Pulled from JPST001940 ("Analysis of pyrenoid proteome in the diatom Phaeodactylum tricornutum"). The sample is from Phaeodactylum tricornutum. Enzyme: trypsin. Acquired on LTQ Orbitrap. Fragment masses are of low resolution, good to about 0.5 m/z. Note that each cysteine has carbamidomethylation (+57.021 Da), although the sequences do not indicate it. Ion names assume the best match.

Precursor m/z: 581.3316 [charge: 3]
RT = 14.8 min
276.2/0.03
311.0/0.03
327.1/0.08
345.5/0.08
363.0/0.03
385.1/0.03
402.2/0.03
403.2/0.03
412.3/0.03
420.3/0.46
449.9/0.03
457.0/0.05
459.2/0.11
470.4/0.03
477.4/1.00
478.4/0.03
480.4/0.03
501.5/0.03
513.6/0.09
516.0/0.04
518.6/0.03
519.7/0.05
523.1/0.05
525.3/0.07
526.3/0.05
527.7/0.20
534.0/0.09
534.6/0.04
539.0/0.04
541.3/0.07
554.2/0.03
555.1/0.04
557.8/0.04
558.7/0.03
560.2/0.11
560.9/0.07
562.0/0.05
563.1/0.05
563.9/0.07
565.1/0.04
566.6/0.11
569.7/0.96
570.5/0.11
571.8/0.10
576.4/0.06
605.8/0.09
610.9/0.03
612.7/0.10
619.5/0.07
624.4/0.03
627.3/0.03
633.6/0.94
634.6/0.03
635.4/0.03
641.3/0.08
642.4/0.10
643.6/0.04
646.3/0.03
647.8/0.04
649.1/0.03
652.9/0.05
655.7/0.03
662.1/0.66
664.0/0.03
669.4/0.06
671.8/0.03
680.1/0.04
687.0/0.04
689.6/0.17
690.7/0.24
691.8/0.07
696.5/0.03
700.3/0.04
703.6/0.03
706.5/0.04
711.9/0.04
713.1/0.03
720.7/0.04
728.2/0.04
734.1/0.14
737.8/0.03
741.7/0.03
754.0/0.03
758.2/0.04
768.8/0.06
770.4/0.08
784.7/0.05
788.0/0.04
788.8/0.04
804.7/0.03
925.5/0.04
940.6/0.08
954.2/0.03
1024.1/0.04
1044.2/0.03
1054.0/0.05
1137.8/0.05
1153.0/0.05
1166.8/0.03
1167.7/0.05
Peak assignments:
| m/z | ion |
|---|---|
| 276.2 | y2 +TR |
| 420.3 | y4 +GS |
| 477.4 | y5 +G |
| 576.4 | y6 +V |
| 689.6 | y7 +L |
| 527.7 | b10 2+ |
| 1166.8 | b11 +L |
| 633.6 | b12 2+ +V |
| 662.1 | b13 2+ +G |
| 690.7 | b14 2+ +G |
| 734.1 | b15 2+ +S |
| 459.2 | y5-H2O |
| 478.4 | y5 isotope |
Putative peptide: IAKGQVDEIVLVGGSTR (confident)
Mods: none; Molecular formula: C75H132N22O25; Monoisotopic mass: 1740.9734 Da; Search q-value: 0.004; Protein: Protein heat shock protein Hsp70 (HSP70A, B7FQ84); Protein positions: 327-343; Species: Phaeodactylum tricornutum; Neutral mass: 1740.973 Da; Stretches of unproven order: I1-V10, T16-R17